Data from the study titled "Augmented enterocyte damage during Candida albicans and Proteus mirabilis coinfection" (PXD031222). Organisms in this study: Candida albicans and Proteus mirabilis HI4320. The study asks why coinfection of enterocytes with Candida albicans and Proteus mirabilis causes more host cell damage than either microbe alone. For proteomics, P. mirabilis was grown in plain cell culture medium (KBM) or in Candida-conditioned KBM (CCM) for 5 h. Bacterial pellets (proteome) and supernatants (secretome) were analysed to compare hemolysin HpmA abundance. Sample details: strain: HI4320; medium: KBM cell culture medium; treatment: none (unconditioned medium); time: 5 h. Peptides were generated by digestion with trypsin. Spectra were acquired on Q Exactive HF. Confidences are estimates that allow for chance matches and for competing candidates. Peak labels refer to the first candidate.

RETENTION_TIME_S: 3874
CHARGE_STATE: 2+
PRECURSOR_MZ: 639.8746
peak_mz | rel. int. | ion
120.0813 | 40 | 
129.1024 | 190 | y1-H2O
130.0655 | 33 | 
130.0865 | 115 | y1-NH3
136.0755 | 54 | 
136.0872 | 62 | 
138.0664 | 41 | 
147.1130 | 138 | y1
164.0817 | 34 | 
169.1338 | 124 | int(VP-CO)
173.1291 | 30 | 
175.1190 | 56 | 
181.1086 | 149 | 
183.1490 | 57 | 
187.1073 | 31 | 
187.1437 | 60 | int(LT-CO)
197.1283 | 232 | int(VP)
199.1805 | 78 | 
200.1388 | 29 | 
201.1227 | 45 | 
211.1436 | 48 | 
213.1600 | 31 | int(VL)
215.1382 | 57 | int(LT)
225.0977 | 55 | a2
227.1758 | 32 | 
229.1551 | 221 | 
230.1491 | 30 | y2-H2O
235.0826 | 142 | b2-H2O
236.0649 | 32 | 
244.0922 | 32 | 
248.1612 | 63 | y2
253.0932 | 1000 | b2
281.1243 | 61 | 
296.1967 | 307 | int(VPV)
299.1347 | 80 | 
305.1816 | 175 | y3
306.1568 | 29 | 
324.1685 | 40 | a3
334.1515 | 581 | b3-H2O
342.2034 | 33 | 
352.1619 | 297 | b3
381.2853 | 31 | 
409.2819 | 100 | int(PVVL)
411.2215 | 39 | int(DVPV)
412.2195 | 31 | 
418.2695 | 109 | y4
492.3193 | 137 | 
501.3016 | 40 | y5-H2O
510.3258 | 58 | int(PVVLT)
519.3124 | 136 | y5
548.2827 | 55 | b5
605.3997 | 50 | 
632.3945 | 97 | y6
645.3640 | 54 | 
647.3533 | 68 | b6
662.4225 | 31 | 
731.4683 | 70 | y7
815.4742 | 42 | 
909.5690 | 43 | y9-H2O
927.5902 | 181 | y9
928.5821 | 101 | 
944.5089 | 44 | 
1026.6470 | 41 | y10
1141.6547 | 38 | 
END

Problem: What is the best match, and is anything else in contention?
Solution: HDVPVVLTLGTK (almost certain, 99%)